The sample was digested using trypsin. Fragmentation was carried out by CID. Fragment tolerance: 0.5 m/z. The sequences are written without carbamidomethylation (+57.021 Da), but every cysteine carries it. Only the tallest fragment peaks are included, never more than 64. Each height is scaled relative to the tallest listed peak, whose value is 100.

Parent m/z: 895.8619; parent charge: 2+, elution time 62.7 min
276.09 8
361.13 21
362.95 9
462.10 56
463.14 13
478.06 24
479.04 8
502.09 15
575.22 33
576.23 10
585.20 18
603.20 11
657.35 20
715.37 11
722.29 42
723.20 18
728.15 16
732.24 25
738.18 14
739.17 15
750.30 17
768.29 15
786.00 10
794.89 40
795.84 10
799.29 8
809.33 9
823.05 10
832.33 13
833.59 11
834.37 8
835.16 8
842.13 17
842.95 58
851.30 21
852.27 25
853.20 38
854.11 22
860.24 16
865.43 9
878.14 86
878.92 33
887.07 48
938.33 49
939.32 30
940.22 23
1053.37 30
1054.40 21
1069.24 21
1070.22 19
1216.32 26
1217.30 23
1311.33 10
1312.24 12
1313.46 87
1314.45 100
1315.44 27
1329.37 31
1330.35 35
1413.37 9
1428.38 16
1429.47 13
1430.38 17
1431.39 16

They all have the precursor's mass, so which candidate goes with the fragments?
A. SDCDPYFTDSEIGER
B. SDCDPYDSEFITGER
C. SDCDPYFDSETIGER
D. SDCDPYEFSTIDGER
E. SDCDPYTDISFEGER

B
How many b and y ions match? 14 for A, 21 for B, 13 for C, 15 for D and 13 for E.

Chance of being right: 0.99
Identified fragments:
* 1313.46 = y11
* 462.10 = y4
* 938.33 = y8
* 887.07 = p-H2O^2
* 722.29 = y6
* 794.89 = y13^2
* 853.20 = b7
* 575.22 = y5
* 1329.37 = b11
* 1053.37 = y9
* 939.32 = y8 isotope
* 1216.32 = b10
* 852.27 = y14^2
* 478.06 = b4
* 1217.30 = b10 isotope
* 854.11 = b7 isotope
* 1069.24 = b9
* 1054.40 = y9 isotope
* 361.13 = y3
* 851.30 = y7
* 657.35 = y11^2
* 723.20 = y6 isotope
* 1430.38 = b12
* 1431.39 = b12 isotope
* 738.18 = b6
* 463.14 = y4 isotope
* 1311.33 = b11-H2O
* 576.23 = y5 isotope
* 362.95 = b3
* 835.16 = b7-H2O
* 479.04 = b4 isotope